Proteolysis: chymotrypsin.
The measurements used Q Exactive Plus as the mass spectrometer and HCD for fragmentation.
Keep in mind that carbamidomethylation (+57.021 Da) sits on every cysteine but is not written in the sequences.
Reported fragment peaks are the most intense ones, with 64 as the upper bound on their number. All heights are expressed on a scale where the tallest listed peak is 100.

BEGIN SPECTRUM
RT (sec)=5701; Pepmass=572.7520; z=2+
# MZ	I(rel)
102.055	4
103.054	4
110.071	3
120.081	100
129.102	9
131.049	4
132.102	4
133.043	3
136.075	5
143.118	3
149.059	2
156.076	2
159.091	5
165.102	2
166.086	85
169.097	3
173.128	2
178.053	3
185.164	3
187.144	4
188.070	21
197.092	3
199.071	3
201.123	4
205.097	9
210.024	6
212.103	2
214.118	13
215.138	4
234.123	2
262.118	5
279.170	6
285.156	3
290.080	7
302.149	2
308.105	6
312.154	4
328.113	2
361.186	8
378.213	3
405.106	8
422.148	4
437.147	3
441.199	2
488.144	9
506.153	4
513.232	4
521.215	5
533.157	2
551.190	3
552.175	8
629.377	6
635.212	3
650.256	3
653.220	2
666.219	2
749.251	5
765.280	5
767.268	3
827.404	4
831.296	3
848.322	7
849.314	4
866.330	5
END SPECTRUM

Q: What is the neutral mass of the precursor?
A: First m/z − 1.00728, then × 2: 1143.489 Da.

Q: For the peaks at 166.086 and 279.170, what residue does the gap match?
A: They sit 113.084 apart, and that matches leucine or isoleucine (L/I) (residue mass 113.084).

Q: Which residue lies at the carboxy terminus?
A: It is phenylalanine (F).

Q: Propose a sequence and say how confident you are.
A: VNFCEDTIF, 0.99

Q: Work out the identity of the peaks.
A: y1 +F = 166.086, y2 +I = 279.170, b2 +VN = 214.118, b3 +F = 361.186, b4 +C = 521.215, b5 +E = 650.256, b6 +D = 765.280, b7 +T = 866.330, b2-NH3 = 197.092, b7-H2O = 848.322, b7-NH3 = 849.314, int(TI-CO) = 187.144, int(TI) = 215.138, int(NF-CO) = 234.123, int(NF) = 262.118, int(CE) = 290.080, int(FC) = 308.105, int(CED) = 405.106, int(NFC) = 422.148, int(FCE) = 437.147, int(CEDT) = 506.153, int(NFCE) = 551.190, int(FCED) = 552.175, immonium E = 102.055, immonium F = 120.081, immonium C(cam) = 133.043

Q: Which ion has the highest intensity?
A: The identity of the m/z 120.081 peak is immonium F: the immonium ion of phenylalanine.

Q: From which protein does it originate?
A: Ryanodine receptor 2 (RYR2, Q92736), residues 4190 to 4198; number of other genes with the same peptide: 1.